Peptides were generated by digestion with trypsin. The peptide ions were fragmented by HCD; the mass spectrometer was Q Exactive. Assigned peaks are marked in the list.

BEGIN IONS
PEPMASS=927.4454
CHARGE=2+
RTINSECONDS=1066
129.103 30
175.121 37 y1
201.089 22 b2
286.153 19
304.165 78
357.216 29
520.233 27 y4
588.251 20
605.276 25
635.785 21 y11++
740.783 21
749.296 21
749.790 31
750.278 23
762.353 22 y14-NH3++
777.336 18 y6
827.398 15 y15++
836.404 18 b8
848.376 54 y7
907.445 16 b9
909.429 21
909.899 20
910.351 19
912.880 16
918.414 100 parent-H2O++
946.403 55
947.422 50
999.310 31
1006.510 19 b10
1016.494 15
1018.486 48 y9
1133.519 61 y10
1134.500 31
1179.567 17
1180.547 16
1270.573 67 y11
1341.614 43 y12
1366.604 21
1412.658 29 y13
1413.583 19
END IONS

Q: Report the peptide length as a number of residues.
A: Residues: 17.

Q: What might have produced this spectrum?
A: EAIQAAHDAVAQEGQC(+57.02)R
Probability: 0.99
Other candidates: none close